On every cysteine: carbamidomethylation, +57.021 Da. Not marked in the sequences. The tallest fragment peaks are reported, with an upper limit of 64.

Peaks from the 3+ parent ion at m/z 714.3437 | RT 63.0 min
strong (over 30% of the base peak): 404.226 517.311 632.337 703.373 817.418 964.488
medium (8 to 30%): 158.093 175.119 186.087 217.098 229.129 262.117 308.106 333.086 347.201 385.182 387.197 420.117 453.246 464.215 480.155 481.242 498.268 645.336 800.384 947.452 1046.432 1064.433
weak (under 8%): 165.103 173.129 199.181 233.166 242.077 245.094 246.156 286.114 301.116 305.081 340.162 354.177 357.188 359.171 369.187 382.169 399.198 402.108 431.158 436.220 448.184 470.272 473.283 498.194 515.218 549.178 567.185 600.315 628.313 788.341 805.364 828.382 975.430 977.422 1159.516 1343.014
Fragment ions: y1 +R 175.119, y2 +A 246.156, y3 +T 347.201, y4 +G 404.226, y5 +I 517.311, y6 +D 632.337, y7 +A 703.373, y8 +N 817.418, y9 +F 964.488, b4 399.198, b5 +V 498.268, b6 +F 645.336, b7 +C 805.364, b9 +GD 977.422, y1-17 158.093, y2-17 229.129, y3-18^2 165.103, y4-17 387.197, y8-17 800.384, y9-17 947.452, b4-17 382.169, b5-17 481.242, b6-17 628.313, b7-17 788.341, b10-18 1046.432, b11-18 1159.516, a5 470.272, internal-NA 186.087, internal-FN 262.117, internal-GNN 286.114, internal-NAD 301.116, internal-FC 308.106, internal-CGD 333.086, internal-GNNV 385.182, internal-CGDS 420.117, internal-FNAD 448.184, internal-FCGD 480.155
Top candidate: IGNNVFCGDSLFNADIGTAR
Reliability: confident, 99%
Modified residues: only the fixed ones
Theoretical neutral mass: 2140.0008 Da
Error: +4.0 ppm
Cleavages seen: 14 of 19
Protein match: Metallo-beta-lactamase domain-containing protein (SMACR_07748, A0A8S8ZKY6)
Location: 237-256
Species: Sordaria macrospora
Precursor neutral mass: 2140.009 Da
Order taken from the database: I1-N4, G8-D9, S10-L11

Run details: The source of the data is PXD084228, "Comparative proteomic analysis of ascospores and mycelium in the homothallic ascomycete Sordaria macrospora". Taxon: Sordaria macrospora. The proteins were cleaved with trypsin. Instrument and fragmentation method: Q Exactive HF, HCD.